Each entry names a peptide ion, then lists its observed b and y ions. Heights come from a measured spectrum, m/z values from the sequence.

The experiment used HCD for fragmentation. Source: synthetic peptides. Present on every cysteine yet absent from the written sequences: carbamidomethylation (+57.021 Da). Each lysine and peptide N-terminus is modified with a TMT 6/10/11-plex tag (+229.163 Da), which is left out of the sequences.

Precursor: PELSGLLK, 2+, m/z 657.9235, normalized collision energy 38
327.223 20 b1
376.276 999 y1
456.266 899 b2
489.360 380 y2
569.350 320 b3
602.444 100 y3
656.382 200 b4
659.465 280 y4
713.403 200 b5
746.497 320 y5
826.487 270 b6
859.581 170 y6
939.571 150 b7
988.624 50 y7

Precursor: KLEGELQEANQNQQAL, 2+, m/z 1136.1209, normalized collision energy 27
132.102 30 y1
203.139 20 y2
331.198 90 y3
459.256 70 y4
573.299 90 y5
587.428 140 b1
693.406 90 b8(2+)
700.512 80 b2
701.358 60 y6
728.924 90 b9(2+)
785.946 120 b10(2+)
815.401 80 y7
829.555 180 b3
849.975 250 b11(2+)
886.576 20 b4
906.996 310 b12(2+)
971.026 709 b13(2+)
1015.619 120 b5
1035.055 999 b14(2+)
1070.574 919 b15(2+)
1128.703 140 b6
1143.539 30 y10
1256.761 140 b7
1385.804 140 b8
1442.687 20 y13
1456.841 130 b9
1570.884 70 b10
1698.943 50 b11
1812.986 30 b12

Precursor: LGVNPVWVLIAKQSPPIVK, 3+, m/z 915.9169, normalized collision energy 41
343.254 350 b1
376.276 949 y1
391.771 60 y5(2+)
400.276 659 b2
475.344 410 y2
499.344 490 b3
588.428 120 y3
613.387 999 b4
677.945 70 y8(2+)
685.481 390 y4
710.440 140 b5
713.463 90 y9(2+)
782.534 989 y5
809.508 509 b6
826.547 60 y11(2+)
869.566 260 y6
875.063 80 b12(2+)
876.082 40 y12(2+)
939.092 60 b13(2+)
969.121 60 y13(2+)
982.609 60 b14(2+)
995.588 230 b7
997.624 80 y7
1094.656 150 b8
1207.740 110 b9
1320.824 50 b10
1425.919 40 y9

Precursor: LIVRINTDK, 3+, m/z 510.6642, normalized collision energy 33
343.254 333 b1
356.258 444 b4(2+)
376.276 888 y1
456.338 555 b2
491.303 555 y2
537.827 111 y7(2+)
555.407 222 b3
577.858 999 b8(2+)
592.350 333 y3
594.369 444 y8(2+)
706.393 222 y4
819.477 111 y5

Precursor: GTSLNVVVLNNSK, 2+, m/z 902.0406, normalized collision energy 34
287.192 190 b1
376.276 759 y1
388.239 210 b2
463.308 340 y2
475.271 370 b3
577.351 270 y3
588.355 350 b4
691.394 480 y4
702.398 999 b5
801.467 899 b6
804.478 539 y5
900.535 779 b7
903.546 549 y6
999.604 500 b8
1002.615 350 y7
1101.683 140 y8
1112.688 220 b9
1215.726 120 y9
1226.731 70 b10

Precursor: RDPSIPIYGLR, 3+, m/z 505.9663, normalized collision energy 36
175.119 310 y1
193.639 110 b1(2+)
251.153 999 b2(2+)
288.203 10 y2
299.679 30 b3(2+)
343.195 450 b4(2+)
345.224 90 y3
359.716 200 y6(2+)
399.737 170 b5(2+)
448.264 220 b6(2+)
501.298 110 b2
504.806 170 b7(2+)
508.288 509 y4
586.337 60 b8(2+)
598.351 20 b3
614.848 160 b9(2+)
621.372 250 y5
671.390 40 b10(2+)
685.383 120 b4
718.425 999 y6
798.467 120 b5
831.509 50 y7
918.541 20 y8
1008.604 30 b7
1015.594 410 y9
1228.689 20 b9

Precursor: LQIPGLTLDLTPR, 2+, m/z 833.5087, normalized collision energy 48
175.119 190 y1
272.172 290 y2
343.254 869 b1
373.219 40 y3
471.313 999 b2
486.303 360 y4
584.397 200 b3
601.330 30 y5
714.414 10 y6
738.471 70 b5
851.555 30 b6
952.603 20 b7
1082.620 50 y10